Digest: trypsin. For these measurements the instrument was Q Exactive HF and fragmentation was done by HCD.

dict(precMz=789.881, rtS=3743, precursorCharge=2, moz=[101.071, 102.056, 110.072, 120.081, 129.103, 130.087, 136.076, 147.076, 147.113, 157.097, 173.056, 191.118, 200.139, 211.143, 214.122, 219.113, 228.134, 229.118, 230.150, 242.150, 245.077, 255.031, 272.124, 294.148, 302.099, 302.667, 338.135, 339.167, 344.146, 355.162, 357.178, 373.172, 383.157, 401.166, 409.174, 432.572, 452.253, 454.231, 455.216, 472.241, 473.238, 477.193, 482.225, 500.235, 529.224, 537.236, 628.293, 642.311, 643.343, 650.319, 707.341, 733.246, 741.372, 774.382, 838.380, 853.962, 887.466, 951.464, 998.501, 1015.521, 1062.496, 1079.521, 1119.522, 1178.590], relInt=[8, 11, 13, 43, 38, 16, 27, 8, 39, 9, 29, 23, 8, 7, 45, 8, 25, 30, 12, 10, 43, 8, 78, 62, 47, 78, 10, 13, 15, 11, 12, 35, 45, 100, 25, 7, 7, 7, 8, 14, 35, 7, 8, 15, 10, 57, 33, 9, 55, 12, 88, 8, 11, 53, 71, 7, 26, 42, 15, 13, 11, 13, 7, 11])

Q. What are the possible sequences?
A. VGDEVQIMGLGADM(ox)K
Certainty: high, 99%
Alternatives: none

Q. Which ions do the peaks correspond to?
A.
- imm(Q), 101.071
- imm(E), 102.056
- a2, 129.103
- y1-NH3, 130.087
- y1, 147.113
- b2, 157.097
- int. GD, 173.056
- int. VQ-CO, 200.139
- int. VQ, 228.134
- int. EV, 229.118
- y2-CH4SO, 230.150
- int. QI, 242.150
- int. DE, 245.077
- b3, 272.124
- y2, 294.148
- int. GDE, 302.099
- int. EVQ-H2O, 339.167
- int. DEV, 344.146
- int. EVQ, 357.178
- a4, 373.172
- b4-H2O, 383.157
- b4, 401.166
- y3, 409.174
- a5, 472.241
- y5-CH4SO, 473.238
- b5-H2O, 482.225
- b5, 500.235
- y5, 537.236
- b6, 628.293
- y7-CH4SO, 643.343
- y6, 650.319
- y7, 707.341
- b7, 741.372
- y8-CH4SO, 774.382
- y8, 838.380
- y9-CH4SO, 887.466
- y9, 951.464
- y10-CH4SO, 1015.521
- y10-NH3, 1062.496
- y10, 1079.521
- y11, 1178.590

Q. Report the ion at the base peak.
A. m/z 401.166 is due to b4, that is, the first 4 residues (VGDE), charge 1+.

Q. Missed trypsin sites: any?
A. None were missed.